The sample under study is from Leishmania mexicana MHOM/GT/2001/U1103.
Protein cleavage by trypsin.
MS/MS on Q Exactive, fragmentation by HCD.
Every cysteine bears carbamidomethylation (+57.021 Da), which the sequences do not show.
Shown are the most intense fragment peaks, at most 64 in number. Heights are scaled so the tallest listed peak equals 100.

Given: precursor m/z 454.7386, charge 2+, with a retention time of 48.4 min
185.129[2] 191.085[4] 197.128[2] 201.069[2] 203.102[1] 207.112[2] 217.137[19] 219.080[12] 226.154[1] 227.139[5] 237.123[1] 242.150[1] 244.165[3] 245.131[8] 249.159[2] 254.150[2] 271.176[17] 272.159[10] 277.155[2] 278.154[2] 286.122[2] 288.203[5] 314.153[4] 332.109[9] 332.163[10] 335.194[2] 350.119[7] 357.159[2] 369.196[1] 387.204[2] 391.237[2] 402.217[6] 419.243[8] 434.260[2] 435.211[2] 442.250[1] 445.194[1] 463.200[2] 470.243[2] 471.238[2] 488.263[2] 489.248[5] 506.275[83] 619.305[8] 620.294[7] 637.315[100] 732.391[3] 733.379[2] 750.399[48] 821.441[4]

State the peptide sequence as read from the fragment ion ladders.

Precursor record: m/z 454.7386 | charge 2+ | neutral mass 907.463 Da.

Series: y; read from: C-terminus; start: water plus a proton (19.018):
y2 288.203: +269.185 = a mass that would fit L/I + R
y3 419.243: +131.040 = M
y4 506.275: +87.032 = S
y5 637.315: +131.040 = M
y6 750.399: +113.084 = L/I
y7 821.441: +71.042 = A
Last y ion to whole peptide (MH+): 87.03 = S

That gives SALMSM[269.185 Da]; these steps do not settle the rest. L stands for leucine or isoleucine, which have the same mass.

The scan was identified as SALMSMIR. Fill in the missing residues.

IR accounts for the 269.185 gap (calc. 269.185).
Peptide mass: 907.462 Da (calculated).

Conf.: firm, 99%
Peak annotations:
637.315: y5
506.275: y4
750.399: y6
217.137: internal-LM-CO
271.176: y2-NH3
219.080: internal-MS
272.159: b3
332.163: internal-LMS
332.109: internal-MSM-H2O
419.243: y3
619.305: y5-H2O
245.131: internal-LM
620.294: y5-NH3
350.119: internal-MSM
402.217: y3-NH3
288.203: y2
489.248: y4-NH3
191.085: internal-MS-CO
821.441: y7
314.153: internal-LMS-H2O
244.165: a3
732.391: y6-H2O
463.200: internal-LMSM
733.379: y6-NH3
201.069: internal-MS-H2O
185.129: internal-AL
488.263: y4-H2O
254.150: b3-H2O